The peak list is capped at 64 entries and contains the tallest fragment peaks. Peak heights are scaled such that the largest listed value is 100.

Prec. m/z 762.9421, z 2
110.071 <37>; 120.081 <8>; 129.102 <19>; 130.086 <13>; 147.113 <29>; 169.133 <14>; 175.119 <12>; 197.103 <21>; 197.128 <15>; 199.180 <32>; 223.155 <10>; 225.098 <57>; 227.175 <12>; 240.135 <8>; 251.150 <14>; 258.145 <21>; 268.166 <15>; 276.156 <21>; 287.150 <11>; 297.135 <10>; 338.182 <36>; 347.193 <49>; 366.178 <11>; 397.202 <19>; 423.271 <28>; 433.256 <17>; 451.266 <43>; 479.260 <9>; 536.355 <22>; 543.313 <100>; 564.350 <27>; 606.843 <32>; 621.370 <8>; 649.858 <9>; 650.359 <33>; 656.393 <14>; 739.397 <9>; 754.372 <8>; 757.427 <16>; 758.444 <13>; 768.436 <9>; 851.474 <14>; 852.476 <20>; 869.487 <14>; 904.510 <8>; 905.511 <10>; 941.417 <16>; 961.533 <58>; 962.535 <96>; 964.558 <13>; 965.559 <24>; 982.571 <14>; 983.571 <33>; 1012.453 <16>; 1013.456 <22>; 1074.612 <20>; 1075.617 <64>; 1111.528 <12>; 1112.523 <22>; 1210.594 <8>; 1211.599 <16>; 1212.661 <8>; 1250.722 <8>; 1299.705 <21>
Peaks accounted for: {"immonium H": 110.071, "immonium F": 120.081, "y1-H2O": 129.102, "y1-NH3": 130.086, "y1": 147.113, "int. PV-CO": 169.133, "int. SH-CO": 197.103, "int. PV": 197.128, "a2": 199.180, "int. HL-CO": 223.155, "int. SH": 225.098, "b2": 227.175, "int. HL": 251.150, "y2-H2O": 258.145, "int. PVA": 268.166, "y2": 276.156, "int. ISH": 338.182, "y3": 347.193, "a4": 423.271, "b4-H2O": 433.256, "b4": 451.266, "a5": 536.355, "y5": 543.313, "b5": 564.350, "b6": 621.370, "y12++": 649.858, "y6": 656.393, "b7": 768.436, "b8-H2O": 851.474, "b8": 869.487, "y8": 904.510, "y9": 961.533, "b9-H2O": 964.558, "b9": 982.571, "y10": 1074.612}
First choice: LISHLGFTLPVAEK (99%)
Modifications: none
Calculated mass: 1523.8712 Da
Error: -1.0 ppm
Measured neutral mass: 1523.870 Da

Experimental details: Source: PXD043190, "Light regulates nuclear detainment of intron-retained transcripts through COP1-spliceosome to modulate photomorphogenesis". Organism: Arabidopsis thaliana. Conditions of this sample: genotype: DCS3 overexpression (HA tag); treatment: immunoprecipitation bait DCS3 (HA tag). Digestion of the proteins employed trypsin. These are HCD spectra acquired on Orbitrap Fusion.